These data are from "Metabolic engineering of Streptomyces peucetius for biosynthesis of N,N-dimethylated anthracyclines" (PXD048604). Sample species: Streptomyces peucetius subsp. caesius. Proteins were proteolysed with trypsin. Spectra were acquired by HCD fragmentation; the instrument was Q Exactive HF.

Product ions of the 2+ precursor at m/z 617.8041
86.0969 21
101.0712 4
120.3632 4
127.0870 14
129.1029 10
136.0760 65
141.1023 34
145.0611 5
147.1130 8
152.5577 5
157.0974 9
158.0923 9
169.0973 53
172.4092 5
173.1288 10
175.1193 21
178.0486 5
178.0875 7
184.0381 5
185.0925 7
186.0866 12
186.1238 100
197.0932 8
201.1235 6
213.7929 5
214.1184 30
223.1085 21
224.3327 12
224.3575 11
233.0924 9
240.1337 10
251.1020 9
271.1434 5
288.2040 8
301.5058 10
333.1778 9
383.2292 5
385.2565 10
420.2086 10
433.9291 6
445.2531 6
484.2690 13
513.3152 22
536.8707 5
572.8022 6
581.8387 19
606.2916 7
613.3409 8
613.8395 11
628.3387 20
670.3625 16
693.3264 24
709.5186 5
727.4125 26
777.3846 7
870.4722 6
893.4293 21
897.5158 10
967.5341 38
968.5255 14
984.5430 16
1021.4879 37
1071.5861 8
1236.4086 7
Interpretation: NVGASISWSGEK
Chance of being right: 90%
Mods: none
Elemental formula: C53H83N15O19
Share of listed intensity explained: 31%
Bonds covered: 8 of 11
Neutral mass: 1233.594 Da
Identified fragments: y(1)+ = 147.11; y(3)+ = 333.18; y(4)+ = 420.21; y(5)+ = 606.29; y(6)+ = 693.33; y(8)+ = 893.43; y(10)+ = 1021.49; b(2)+ = 214.12; b(3)+ = 271.14; y(1)-H2O+ = 129.10; b(2)-NH3+ = 197.09; a(2)+ = 186.12; immonium L/I = 86.10
Further peaks fit a co-eluting peptide: YSSGLVDQPLR, 2+, precursor 617.83. Ions: y(1)+ = 175.12; b(2)+ = 251.10; y(2)+ = 288.20; y(3)+ = 385.26; y(4)+ = 513.32; y(5)+ = 628.34; y(6)+ = 727.41; y(8)+ = 897.52; y(9)+ = 984.54; y(10)+ = 1071.59